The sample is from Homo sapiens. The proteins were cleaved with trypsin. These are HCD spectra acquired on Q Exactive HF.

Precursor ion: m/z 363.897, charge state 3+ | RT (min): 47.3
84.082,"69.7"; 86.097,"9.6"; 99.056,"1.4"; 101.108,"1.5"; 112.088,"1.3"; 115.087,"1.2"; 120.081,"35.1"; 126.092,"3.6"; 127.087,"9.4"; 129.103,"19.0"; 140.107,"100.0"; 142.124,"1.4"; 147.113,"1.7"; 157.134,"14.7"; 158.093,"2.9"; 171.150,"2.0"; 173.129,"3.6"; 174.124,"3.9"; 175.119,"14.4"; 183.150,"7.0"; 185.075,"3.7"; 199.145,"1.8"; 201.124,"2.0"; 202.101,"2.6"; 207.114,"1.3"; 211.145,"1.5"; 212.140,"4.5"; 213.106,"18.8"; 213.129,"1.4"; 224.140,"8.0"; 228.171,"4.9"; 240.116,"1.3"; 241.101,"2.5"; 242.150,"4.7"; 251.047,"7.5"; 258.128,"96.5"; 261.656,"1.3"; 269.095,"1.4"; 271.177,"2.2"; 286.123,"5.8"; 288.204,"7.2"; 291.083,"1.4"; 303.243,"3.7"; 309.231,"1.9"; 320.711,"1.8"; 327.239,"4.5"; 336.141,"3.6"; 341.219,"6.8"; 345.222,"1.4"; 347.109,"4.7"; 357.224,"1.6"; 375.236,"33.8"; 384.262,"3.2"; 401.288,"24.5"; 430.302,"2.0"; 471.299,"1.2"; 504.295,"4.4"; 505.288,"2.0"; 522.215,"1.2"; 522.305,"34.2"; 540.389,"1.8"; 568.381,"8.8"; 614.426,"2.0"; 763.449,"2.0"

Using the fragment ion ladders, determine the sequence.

The neutral mass of the precursor (m/z 363.897, 3+) is 1088.669 Da.

Starting from water plus a proton (19.018), the y series reads from the C-terminus:
y1 175.119: +156.101 = R
y2 288.204: +113.085 = L/I
y3 375.236: +87.032 = S
y4 522.305: +147.069 = F
y6 763.449: +241.144 = possibly L/I + Q (order not shown)
From the last y ion up to MH+: 326.23 = a gap that this step does not resolve

b ions: N-terminus first, starting mass one proton (1.007):
b2 228.171: +227.164 = possibly K + V (order not shown)
b3 327.239: +99.068 = V
b4 384.262: +57.023 = G
b? 568.381: +184.119 = possibly A + L/I (order not shown)

So far the sequence reads [227.164 Da]VG[184.119 Da]FSLR, with masses in place of the unread parts. Leu and Ile weigh the same, so both are written L.

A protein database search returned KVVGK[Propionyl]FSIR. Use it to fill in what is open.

227.164: KV, 227.163 by calculation
184.119: K[Propionyl], 184.121 by calculation
Total: 1088.671 Da calculated, 1088.669 Da from the precursor.

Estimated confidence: fairly confident, 90%
Matched peaks:
y1	175.119
y2	288.204
y3	375.236
y4	522.305
y4^2	261.656
y6	763.449
b2	228.171
b3	327.239
b4	384.262
b5	568.381
y1-NH3	158.093
y2-NH3	271.177
y3-H2O	357.224
y4-H2O	504.295
b2-NH3	211.145
b3-H2O	309.231
a1	101.108
a5	540.389
int VGK[Propionyl]	341.219
Imm-K-NH3	84.082
Imm-L/I	86.097
Imm-R-NH3	112.088
Imm-F	120.081